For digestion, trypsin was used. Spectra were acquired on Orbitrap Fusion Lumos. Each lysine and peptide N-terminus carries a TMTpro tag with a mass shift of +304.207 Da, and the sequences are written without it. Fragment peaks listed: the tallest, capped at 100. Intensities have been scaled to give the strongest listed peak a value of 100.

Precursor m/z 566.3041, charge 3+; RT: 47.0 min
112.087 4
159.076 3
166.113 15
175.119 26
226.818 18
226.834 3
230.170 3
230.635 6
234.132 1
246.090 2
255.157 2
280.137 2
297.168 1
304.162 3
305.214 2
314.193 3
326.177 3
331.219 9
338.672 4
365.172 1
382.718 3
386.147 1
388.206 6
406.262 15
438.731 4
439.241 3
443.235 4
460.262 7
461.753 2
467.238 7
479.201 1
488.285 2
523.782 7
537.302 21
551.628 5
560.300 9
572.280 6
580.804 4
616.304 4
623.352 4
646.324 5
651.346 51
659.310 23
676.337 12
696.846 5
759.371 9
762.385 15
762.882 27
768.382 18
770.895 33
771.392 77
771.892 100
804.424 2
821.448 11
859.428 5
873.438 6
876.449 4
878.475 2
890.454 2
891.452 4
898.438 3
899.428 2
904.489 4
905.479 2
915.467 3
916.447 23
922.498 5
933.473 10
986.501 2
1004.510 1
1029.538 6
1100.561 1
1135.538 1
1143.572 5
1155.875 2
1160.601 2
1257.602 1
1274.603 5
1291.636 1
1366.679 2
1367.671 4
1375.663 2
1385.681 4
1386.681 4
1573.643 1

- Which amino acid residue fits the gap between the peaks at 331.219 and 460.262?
  Spacing 129.043 -> glutamate (E), residue mass 129.043.

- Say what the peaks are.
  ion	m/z
y1	175.12
y2	331.22
y2^2+	166.11
y3	460.26
y3^2+	230.64
y5	676.34
y5^2+	338.67
y6^2+	388.21
y7	876.45
y7^2+	438.73
y8	933.47
y8^2+	467.24
y9^2+	523.78
y10	1160.60
y10^2+	580.80
y11	1291.64
y11^2+	646.32
b1	406.26
b2	537.30
b3	651.35
b5	821.45
b6	922.50
b10	1366.68
y2-17	314.19
y3-17	443.24
y4-17	572.28
y5-17	659.31
y7-17	859.43
y8-18	915.47
y8-17	916.45
y9-17	1029.54
y10-17	1143.57
y11-17	1274.60
b5-17	804.42
b6-18	904.49
b6-17	905.48
a3	623.35
parent-18^3+	560.30
internal GT	159.08
internal MN	246.09
immonium R-17	112.09
intact tag	305.21

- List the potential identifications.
  * TMNLGTVSEERR (firm, 99%)